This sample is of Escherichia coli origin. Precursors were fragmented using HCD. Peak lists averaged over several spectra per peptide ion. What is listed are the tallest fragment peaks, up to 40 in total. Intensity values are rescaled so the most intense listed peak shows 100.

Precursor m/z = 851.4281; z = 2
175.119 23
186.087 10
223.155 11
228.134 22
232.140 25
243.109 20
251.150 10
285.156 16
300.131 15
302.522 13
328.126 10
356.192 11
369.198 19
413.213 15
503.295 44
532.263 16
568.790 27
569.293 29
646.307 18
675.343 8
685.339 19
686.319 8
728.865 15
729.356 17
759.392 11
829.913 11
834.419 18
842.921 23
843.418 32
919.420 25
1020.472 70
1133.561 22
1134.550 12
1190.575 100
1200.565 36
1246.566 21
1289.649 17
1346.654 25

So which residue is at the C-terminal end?
Arginine, symbol R.

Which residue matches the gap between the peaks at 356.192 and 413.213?
The match is glycine (G): gap 57.021, residue mass 57.021.

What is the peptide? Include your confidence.
INQGVGITC(+57.02)LNYHGR (confidence 0.99)

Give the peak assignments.
1190.575 = y10, 1020.472 = y8, 843.418 = p-NH3^2+i, 569.293 = b6, 1346.654 = y12, 232.140 = y2, 919.420 = y7, 842.921 = p-NH3^2, 175.119 = y1, 1133.561 = y9, 228.134 = b2, 243.109 = internal NQ, 369.198 = y3, 646.307 = y5, 1289.649 = y11, 729.356 = y13-NH3^2, 532.263 = y4, 285.156 = internal QGV, 300.131 = internal NQG, 413.213 = b4, 728.865 = y13-H2O^2, 1134.550 = y9+i, 759.392 = y6, 356.192 = b3, 186.087 = internal QG

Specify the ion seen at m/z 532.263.
That peak, m/z 532.263, is y4: the last 4 residues (YHGR), charge 1+.

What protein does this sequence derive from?
Putative aminopeptidase SgcX (sgcX, P39366), residues 253 to 267.